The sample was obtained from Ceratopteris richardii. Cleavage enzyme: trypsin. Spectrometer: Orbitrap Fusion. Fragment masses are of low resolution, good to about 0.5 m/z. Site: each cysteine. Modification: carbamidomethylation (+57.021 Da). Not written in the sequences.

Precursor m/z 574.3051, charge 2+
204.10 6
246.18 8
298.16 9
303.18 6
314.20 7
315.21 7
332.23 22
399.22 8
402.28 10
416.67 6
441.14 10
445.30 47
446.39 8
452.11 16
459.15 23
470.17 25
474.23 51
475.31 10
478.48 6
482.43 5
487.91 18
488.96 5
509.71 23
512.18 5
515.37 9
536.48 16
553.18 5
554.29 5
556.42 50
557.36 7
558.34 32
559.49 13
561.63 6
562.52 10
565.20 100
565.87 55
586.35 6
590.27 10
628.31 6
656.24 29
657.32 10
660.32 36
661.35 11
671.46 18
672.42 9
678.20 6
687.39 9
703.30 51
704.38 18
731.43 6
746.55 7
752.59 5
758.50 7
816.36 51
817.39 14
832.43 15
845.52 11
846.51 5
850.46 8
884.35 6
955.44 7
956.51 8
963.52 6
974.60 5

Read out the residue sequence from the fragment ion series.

Charge 2+ and m/z 574.3051 put the neutral mass of the precursor at 1146.596 Da.

Start at 19.018 (water plus a proton) and follow the y series from the C-terminus:
y2 204.10: +185.08 = a gap, perhaps A + N, or G + K/Q
y3 332.23: +128.13 = K/Q
y4 445.30: +113.07 = L/I
y5 558.34: +113.04 = L/I
y6 671.46: +113.12 = L/I
y7 758.50: +87.04 = S
y8 845.52: +87.02 = S
y9 974.60: +129.08 = E
Remaining mass between the last y ion and MH+: 173.00 = a gap that this step does not resolve

For the b series, read from the N-terminus and start from a proton (1.007):
b? 303.18: +302.17 = a gap that this step does not resolve
b? 590.27: +287.09 = a gap, perhaps M + R, or T + W
b? 703.30: +113.03 = L/I
b? 816.36: +113.06 = L/I
Last b -> MH+ - H2O (whole peptide): 313.23 = a gap that this step does not resolve

Together the steps give (173.00 Da)ESSLLL(K/Q)(185.08 Da), with each open stretch written as its mass. Leu and Ile weigh the same, so both are written L.

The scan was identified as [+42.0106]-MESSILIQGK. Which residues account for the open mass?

173.00: [+42.0106]-M, 173.051 by calculation
185.08: GK, 185.116 by calculation
Total: 1146.595 Da calculated, 1146.596 Da from the precursor.

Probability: 0.99
Annotation: 204.10: y2, 303.18: b2, 314.20: y3-H2O, 315.21: y3-NH3, 332.23: y3, 445.30: y4, 446.39: y4 isotope, 459.15: b4-H2O, 487.91: y9++, 558.34: y5, 559.49: y5 isotope, 565.20: parent-H2O++, 590.27: b5, 671.46: y6, 672.42: y6 isotope, 703.30: b6, 704.38: b6 isotope, 758.50: y7, 816.36: b7, 817.39: b7 isotope, 845.52: y8, 846.51: y8 isotope, 956.51: y9-H2O, 974.60: y9